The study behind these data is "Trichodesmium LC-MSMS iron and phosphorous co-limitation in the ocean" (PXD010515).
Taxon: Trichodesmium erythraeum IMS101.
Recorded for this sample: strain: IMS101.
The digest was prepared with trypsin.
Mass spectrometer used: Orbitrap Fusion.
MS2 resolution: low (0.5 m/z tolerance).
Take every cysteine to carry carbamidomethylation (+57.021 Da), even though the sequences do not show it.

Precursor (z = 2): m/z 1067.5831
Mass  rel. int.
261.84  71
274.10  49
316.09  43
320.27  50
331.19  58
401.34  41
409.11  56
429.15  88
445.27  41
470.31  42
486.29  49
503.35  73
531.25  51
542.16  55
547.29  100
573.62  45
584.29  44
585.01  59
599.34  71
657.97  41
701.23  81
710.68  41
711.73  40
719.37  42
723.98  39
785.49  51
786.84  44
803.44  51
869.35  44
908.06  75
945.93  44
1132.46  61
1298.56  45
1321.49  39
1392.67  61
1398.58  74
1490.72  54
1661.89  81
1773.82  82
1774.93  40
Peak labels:
| m/z | ion |
|---|---|
| 547.29 | y5 |
| 1773.82 | y18 |
| 331.19 | y3 |
| 1490.72 | y15 |
| 531.25 | b6 |
| 869.35 | b10-H2O |
| 1774.93 | y18 M+1 |
Candidate sequences:
1) GFGVLGIVSGTLACLAASEAIK: 90%
Calculated mass: 2133.1504 Da
Precursor error: +0.6 ppm
Bond coverage: 5 of 21